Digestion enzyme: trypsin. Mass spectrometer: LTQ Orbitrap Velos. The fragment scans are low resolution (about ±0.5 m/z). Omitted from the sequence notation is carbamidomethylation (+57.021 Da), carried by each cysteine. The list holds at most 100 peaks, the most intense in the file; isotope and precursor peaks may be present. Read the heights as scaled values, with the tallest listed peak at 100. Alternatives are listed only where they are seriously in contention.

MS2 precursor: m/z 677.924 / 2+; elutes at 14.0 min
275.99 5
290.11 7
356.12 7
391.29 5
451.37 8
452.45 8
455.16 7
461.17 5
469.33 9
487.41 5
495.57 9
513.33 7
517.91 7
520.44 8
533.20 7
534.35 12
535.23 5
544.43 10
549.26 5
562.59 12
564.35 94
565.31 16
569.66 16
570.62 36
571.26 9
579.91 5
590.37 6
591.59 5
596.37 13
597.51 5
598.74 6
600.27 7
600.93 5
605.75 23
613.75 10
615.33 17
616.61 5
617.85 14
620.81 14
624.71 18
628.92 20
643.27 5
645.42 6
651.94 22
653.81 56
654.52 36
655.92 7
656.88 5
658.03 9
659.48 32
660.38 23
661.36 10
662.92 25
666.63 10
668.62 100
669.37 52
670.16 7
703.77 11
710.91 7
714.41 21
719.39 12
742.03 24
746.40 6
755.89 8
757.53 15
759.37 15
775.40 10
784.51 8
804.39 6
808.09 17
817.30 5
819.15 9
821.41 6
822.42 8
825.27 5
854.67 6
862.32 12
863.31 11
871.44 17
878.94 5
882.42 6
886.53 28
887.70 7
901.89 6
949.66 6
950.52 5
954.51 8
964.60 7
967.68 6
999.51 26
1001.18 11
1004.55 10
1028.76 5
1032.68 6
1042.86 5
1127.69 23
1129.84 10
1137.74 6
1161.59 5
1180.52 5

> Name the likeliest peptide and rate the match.
#1 VKKLEAAAAALAAK - very strong

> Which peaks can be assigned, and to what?
b4-H2O at 451.37, b4 at 469.33, y6 at 544.43, y12++ at 564.35, y7 at 615.33, precursor-H2O++ at 668.62, y9 at 757.53, b9 at 882.42, y10 at 886.53, y10 13C at 887.70, y11 at 999.51, y12 at 1127.69, b12 at 1137.74

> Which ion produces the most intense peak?
The identity of the m/z 668.62 peak is precursor-H2O++: the whole peptide after loss of water.